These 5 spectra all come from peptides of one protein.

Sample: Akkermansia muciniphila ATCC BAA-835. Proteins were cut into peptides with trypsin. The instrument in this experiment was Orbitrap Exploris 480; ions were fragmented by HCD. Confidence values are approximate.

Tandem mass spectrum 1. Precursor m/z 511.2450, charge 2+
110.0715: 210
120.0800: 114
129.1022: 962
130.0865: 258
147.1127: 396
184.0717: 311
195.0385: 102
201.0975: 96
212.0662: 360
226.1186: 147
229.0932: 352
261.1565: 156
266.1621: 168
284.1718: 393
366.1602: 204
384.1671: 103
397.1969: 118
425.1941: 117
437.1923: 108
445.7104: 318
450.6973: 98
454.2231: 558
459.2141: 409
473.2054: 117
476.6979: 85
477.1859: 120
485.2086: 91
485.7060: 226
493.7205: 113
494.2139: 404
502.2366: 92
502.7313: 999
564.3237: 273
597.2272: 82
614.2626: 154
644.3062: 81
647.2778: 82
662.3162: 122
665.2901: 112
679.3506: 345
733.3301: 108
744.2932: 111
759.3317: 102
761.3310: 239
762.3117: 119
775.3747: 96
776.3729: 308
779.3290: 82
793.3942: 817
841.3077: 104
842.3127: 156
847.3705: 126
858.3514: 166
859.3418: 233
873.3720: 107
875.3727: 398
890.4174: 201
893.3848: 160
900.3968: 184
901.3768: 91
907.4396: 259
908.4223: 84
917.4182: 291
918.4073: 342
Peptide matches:
* NNNDRFNK (99%)
Fragment assignments:
- 120.08: imm. F
- 129.10: y1-H2O
- 130.09: y1-NH3
- 147.11: y1
- 201.10: a2
- 212.07: b2-NH3
- 229.09: b2
- 261.16: y2
- 397.20: y6^2+
- 445.71: y7-NH3^2+
- 454.22: y7^2+
- 502.24: precursor-H2O^2+
- 502.73: precursor-NH3^2+
- 564.32: y4
- 614.26: b5
- 679.35: y5
- 761.33: b6
- 776.37: y6-NH3
- 793.39: y6
- 858.35: b7-NH3
- 875.37: b7
- 890.42: y7-NH3
- 907.44: y7

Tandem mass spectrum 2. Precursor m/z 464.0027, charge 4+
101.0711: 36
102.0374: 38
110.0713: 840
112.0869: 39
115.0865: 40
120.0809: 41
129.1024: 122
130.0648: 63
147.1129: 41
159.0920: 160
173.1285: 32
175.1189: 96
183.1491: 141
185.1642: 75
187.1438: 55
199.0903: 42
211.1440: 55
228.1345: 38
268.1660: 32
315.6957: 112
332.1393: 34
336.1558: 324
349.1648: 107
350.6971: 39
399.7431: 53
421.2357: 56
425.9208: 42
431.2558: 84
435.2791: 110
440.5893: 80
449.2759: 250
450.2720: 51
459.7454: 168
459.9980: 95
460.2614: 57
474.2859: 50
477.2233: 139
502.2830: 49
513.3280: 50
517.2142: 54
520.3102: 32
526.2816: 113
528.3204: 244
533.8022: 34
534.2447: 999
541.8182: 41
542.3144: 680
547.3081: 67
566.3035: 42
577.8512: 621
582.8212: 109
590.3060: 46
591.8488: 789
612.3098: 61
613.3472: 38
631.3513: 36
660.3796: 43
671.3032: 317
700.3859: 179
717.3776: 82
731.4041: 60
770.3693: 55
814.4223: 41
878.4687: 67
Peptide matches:
* RFGLRPAVWVHGQACR (99%)
Fragment assignments:
- 101.07: imm. Q
- 110.07: imm. H
- 112.09: imm. R-NH3
- 120.08: imm. F
- 159.09: imm. W
- 175.12: y1
- 268.17: internal PAV
- 315.70: b5^2+
- 332.14: y3-NH3
- 336.16: y6^2+
- 349.16: y3
- 399.74: b7^2+
- 440.59: b11^3+
- 449.28: b8^2+
- 459.75: precursor-NH3^4+
- 460.00: precursor-NH3^4+ M+1
- 474.29: b4
- 477.22: y4
- 502.28: b13^3+
- 517.21: y5-NH3
- 533.80: b9-NH3^2+
- 534.24: y5
- 542.31: b9^2+
- 566.30: y15^3+
- 591.85: b10^2+
- 612.31: y11^2+
- 660.38: b11^2+
- 671.30: y6
- 770.37: y7

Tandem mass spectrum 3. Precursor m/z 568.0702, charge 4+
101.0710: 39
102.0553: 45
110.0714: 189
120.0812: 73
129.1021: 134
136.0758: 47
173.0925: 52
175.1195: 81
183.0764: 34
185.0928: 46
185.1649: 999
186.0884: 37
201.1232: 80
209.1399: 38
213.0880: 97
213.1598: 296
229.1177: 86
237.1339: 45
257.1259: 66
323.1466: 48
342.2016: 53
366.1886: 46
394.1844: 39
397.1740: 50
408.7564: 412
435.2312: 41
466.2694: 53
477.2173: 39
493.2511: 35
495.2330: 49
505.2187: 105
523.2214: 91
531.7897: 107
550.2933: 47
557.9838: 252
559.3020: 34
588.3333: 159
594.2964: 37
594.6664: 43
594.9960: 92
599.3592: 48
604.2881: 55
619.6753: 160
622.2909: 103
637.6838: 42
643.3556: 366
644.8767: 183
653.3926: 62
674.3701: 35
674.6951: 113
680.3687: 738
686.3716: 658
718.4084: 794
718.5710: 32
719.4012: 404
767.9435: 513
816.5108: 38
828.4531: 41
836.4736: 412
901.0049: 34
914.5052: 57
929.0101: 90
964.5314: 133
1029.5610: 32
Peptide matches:
* LVEAGQHVFLLMDSITRLAR (99%)
Fragment assignments:
- 101.07: imm. Q
- 102.06: imm. E
- 110.07: imm. H
- 120.08: imm. F
- 175.12: y1
- 185.16: a2
- 186.09: internal GQ
- 201.12: internal SI
- 209.14: internal HV-CO
- 213.16: b2
- 229.12: internal VE
- 237.13: internal HV
- 257.13: internal AGQ
- 323.15: internal GQH
- 342.20: b3
- 394.18: internal AGQH
- 408.76: y7^2+
- 466.27: y8^2+
- 531.79: y9^2+
- 557.98: y14^3+
- 588.33: y10^2+
- 599.36: y5-NH3
- 619.68: y16^3+
- 637.68: b17^3+
- 643.36: y17^3+
- 644.88: y11^2+
- 686.37: y18^3+
- 718.41: y12^2+
- 767.94: y13^2+
- 816.51: y7
- 836.47: y14^2+
- 914.51: y8-NH3
- 929.01: y16^2+
- 964.53: y17^2+

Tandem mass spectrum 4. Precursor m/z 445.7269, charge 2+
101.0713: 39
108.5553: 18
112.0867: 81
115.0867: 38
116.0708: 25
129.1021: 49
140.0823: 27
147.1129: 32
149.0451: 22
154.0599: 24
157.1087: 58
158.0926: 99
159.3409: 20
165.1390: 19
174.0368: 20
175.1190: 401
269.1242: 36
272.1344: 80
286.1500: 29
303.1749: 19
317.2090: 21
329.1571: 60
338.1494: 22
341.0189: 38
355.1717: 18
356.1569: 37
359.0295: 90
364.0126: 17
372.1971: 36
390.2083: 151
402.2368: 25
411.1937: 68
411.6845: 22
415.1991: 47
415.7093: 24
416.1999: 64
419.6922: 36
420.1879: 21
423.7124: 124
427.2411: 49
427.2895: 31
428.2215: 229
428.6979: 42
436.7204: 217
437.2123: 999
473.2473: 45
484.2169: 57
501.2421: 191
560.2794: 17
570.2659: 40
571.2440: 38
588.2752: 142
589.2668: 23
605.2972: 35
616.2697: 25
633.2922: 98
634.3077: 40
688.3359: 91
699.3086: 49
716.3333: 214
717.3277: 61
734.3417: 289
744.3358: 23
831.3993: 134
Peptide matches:
* RTNESQR (99%)
Fragment assignments:
- 101.07: imm. Q
- 112.09: imm. R-NH3
- 157.11: y1-H2O
- 158.09: y1-NH3
- 175.12: y1
- 286.15: y2-NH3
- 303.17: y2
- 355.17: b3-NH3
- 372.20: b3
- 390.21: y3
- 436.72: precursor-H2O^2+
- 437.21: precursor-NH3^2+
- 473.25: a4
- 484.22: b4-NH3
- 501.24: b4
- 560.28: a5
- 570.27: b5-H2O
- 571.24: b5-NH3
- 588.28: b5
- 616.27: y5-NH3
- 633.29: y5
- 688.34: a6
- 699.31: b6-NH3
- 716.33: b6
- 717.33: y6-NH3
- 734.34: y6

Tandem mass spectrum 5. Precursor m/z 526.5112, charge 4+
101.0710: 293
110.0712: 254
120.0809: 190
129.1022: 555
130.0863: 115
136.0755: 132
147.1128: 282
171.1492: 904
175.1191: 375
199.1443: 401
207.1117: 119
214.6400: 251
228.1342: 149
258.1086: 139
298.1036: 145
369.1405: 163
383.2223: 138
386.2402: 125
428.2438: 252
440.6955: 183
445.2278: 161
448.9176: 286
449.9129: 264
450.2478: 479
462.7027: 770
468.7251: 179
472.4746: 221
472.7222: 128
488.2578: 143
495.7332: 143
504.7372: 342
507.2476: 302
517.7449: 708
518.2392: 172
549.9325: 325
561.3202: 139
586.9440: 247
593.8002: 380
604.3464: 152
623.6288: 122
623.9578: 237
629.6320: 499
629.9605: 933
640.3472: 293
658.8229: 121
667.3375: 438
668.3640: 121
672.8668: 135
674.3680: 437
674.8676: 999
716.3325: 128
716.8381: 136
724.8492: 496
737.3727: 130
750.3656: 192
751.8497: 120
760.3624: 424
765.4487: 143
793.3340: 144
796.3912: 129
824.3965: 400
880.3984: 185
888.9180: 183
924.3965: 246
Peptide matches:
* VVQEGAADFSEDAAREPRR (99%)
Fragment assignments:
- 101.07: imm. Q
- 120.08: imm. F
- 171.15: a2
- 175.12: y1
- 199.14: b2
- 214.64: y3^2+
- 258.11: internal EGA
- 445.23: y11^3+
- 507.25: y13^3+
- 549.93: y15^3+
- 593.80: y10^2+
- 658.82: y11-NH3^2+
- 667.34: y11^2+
- 716.33: y12-NH3^2+
- 716.84: y12-NH3^2+ M+1
- 724.85: y12^2+
- 751.85: y13-NH3^2+
- 760.36: y13^2+
- 824.40: y15^2+
- 880.40: y16-NH3^2+
- 888.92: y16^2+

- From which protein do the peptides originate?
  Transcription termination factor Rho (rho, B2UQ10).

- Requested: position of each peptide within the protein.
  VVQEGAADFSEDAAREPRR (208-226), RTNESQR (226-232), NNNDRFNK (242-249), RFGLRPAVWVHGQACR (331-346), LVEAGQHVFLLMDSITRLAR (492-511).

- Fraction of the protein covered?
  The sequence coverage is 69 of 659 residues, equal to 10%.